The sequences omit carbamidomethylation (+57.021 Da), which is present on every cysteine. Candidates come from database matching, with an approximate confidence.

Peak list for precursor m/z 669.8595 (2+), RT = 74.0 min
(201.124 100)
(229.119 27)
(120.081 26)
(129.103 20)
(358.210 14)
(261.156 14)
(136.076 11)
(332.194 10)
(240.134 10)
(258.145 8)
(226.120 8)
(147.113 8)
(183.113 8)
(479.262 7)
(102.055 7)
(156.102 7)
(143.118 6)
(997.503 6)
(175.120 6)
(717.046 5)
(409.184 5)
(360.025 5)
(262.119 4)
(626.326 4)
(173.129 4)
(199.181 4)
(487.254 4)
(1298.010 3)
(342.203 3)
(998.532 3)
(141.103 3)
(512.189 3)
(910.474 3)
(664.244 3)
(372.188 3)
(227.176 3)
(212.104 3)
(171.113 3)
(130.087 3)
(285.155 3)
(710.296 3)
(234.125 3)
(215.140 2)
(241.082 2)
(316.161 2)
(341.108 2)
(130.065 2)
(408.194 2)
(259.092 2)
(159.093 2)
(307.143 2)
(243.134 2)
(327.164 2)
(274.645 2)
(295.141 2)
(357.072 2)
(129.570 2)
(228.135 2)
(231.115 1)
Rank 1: DILSGINFFANK - 0.99
PTMs: none
Share of listed intensity explained: 67%
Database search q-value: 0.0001
From protein: Glycoside hydrolase family 57 N-terminal domain-containing protein (HMPREF9195_01916, A0AA87NQ14)
Location: 127-138
Precursor neutral mass: 1337.704 Da
Order not fixed by the main ion series: D1-I2, G5-N7
Peak assignments:
147.113  y1
261.156  y2
332.194  y3
479.262  y4
626.326  y5
910.474  y8
997.503  y9
229.119  b2
342.203  b3
129.103  y1-H2O
130.087  y1-NH3
201.124  a2
143.118  internal GI-CO
171.113  internal GI
199.181  internal IL-CO
227.176  internal IL
228.135  internal IN
234.125  internal NF-CO
240.134  internal LSG-H2O
258.145  internal LSG
262.119  internal NF
285.155  internal GIN
372.188  internal SGIN
120.081  imm F

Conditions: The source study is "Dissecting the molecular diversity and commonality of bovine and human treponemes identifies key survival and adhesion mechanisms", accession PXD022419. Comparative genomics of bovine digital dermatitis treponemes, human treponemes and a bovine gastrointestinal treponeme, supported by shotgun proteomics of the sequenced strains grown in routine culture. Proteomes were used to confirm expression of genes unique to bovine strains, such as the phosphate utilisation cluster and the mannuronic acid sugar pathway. Conditions of this sample: material: cell pellet. The proteins were cleaved with trypsin. For these measurements the instrument was Q Exactive.